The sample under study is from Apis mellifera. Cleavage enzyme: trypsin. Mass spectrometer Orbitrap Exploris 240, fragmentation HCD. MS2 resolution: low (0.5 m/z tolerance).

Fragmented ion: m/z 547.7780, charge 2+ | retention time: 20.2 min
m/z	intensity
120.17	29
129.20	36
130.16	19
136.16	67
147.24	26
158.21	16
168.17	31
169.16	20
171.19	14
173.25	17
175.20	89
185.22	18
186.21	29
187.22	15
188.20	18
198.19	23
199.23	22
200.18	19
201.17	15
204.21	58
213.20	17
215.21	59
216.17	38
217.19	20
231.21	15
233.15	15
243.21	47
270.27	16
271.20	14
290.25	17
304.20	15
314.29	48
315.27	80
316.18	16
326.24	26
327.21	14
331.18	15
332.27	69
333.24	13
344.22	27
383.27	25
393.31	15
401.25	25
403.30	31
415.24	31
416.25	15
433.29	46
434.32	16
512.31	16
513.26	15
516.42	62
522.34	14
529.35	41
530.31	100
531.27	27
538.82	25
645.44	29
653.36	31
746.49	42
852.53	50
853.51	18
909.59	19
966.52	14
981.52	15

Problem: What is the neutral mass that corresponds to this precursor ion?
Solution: 1093.541 Da, obtained as 2 × (m/z − 1.00728).

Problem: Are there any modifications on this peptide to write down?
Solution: Nope.

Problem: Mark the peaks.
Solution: imm. Y 136.16 | a2 or y1-17 158.21 | b2-18 168.17 | y1 175.20 | b2 186.21 | y2 290.25 | b3-18 331.18 | b3-17 332.27 | y3 403.30 | y4 516.42 | prec-18^2 538.82 | y5 645.44 | y6 746.49 | y7 909.59 | y8 966.52

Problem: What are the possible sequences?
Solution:
1. QGYTELIDR (confidence 99%)

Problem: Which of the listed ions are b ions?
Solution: b2.

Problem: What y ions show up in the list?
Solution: y1, y2, y3, y4, y5, y6, y7 and y8.

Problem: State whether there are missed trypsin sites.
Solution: Missed sites: 0.